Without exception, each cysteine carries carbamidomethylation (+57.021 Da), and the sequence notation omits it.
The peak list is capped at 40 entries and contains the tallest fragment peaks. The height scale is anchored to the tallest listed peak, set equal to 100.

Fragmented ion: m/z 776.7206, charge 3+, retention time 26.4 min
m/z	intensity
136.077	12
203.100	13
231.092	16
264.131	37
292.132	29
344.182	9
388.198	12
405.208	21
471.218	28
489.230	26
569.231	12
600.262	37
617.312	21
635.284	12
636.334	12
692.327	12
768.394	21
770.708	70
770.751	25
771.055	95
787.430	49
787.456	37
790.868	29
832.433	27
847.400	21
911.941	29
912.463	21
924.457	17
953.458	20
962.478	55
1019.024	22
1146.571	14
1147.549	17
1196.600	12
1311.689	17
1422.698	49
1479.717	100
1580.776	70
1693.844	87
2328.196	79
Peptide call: QYITELTGPENSAHPSDLLSR
Estimated confidence: 0.90
Calculated mass: 2327.1394 Da; Error: +0.3 ppm; Intensity explained: 61%; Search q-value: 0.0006; Source protein: Uncharacterized protein (X801_08112, A0A1S8WNJ9); Taxon: Opisthorchis viverrini; Precursor neutral mass: 2327.140 Da
Ion assignments:
immonium Y	136.08
a2	264.13
b2	292.13
int ITE	344.18
b3	405.21
b4-NH3	489.23
precursor-H2O^3	770.71
precursor-NH3^3	771.06
y7	787.43
y17^2	911.94
y18-H2O^2	953.46
y18^2	962.48
y19^2	1019.02
y11	1196.60
y13	1422.70
y14	1479.72
y15	1580.78
y16	1693.84

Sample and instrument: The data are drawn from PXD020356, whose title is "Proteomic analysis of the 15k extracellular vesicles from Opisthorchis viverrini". Source organism: Opisthorchis viverrini. Sample details: material: extracellular vesicles pelleting at 15,000 g (microvesicles); extract: EV cargo (luminal) proteins. Cleaved with trypsin. Measured on TripleTOF 6600.